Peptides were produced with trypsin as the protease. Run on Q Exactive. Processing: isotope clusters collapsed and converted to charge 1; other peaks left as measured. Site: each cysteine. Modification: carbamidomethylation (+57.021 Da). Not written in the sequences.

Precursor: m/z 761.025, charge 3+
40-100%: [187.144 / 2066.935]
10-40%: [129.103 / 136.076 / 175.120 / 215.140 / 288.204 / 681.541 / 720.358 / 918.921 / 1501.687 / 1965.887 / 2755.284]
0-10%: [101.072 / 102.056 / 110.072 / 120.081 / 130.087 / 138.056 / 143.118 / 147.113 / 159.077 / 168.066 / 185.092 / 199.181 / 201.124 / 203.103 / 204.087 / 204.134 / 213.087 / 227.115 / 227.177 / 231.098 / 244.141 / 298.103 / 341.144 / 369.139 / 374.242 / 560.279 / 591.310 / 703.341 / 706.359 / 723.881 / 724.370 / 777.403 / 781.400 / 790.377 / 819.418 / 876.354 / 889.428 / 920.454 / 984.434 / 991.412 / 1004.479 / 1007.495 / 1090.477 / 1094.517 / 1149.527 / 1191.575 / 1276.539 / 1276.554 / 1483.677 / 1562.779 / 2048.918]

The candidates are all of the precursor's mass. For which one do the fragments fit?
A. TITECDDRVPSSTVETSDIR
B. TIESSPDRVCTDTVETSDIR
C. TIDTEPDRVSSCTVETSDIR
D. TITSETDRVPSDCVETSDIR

A - TITECDDRVPSSTVETSDIR. Tally of matched b and y ions: 17 for A, 8 for B, 8 for C and 8 for D.

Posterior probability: 0.99
Marked peaks:
175.120  y1
288.204  y2
591.310  y5
720.358  y6
819.418  y7
920.454  y8
1007.495  y9
1094.517  y10
1191.575  y11
723.881  y13²⁺
781.400  y14²⁺
918.921  y16²⁺
1965.887  y17
2066.935  y18
215.140  b2
991.412  b8
1090.477  b9
2048.918  y18-H2O
187.144  a2
185.092  int PS
201.124  int TV
203.103  int TE-CO
213.087  int TE-H2O
231.098  int TE
102.056  imm E